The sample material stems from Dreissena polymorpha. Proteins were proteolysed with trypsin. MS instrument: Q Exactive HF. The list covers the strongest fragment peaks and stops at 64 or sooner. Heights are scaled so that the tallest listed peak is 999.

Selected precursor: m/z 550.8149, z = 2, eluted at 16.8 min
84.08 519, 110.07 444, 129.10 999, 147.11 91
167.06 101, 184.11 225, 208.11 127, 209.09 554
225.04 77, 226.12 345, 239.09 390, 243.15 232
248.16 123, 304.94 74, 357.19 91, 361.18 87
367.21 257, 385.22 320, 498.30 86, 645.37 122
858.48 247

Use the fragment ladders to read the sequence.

Precursor: m/z 550.8149; charge: 2+; neutral mass: 1099.615 Da.

y ladder as read from the C-terminus, with water plus a proton (19.018) as the base:
y1 147.11: +128.09 = K
y2 248.16: +101.05 = T
y3 385.22: +137.06 = H
y4 498.30: +113.08 = L/I
y5 645.37: +147.07 = F
y7 858.48: +213.11 = possibly G + R, or N + V
Step from the last y ion to MH+: 242.14 = possibly E + L/I, or K + N

b series read N-terminus first; origin at a proton (1.007):
b2 243.15: +242.14 = possibly E + L/I, or K + N
b3 357.19: +114.04 = N

Between the cleavages of b 357.19 and y 645.37, by the precursor mass: 99.07 = V

These steps get as far as [242.14]NVFLHTK, leaving the gaps open. Each L may be isoleucine.

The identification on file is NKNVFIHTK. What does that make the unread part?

Gap 242.14 -> NK (242.138)
Peptide mass: 1099.614 Da (calculated).

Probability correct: 99%
Peak annotations:
84.08,Imm-K-NH3
110.07,Imm-H
129.10,y1-H2O
147.11,y1
226.12,b2-NH3
243.15,b2
248.16,y2
357.19,b3
367.21,y3-H2O
385.22,y3
498.30,y4
645.37,y5
858.48,y7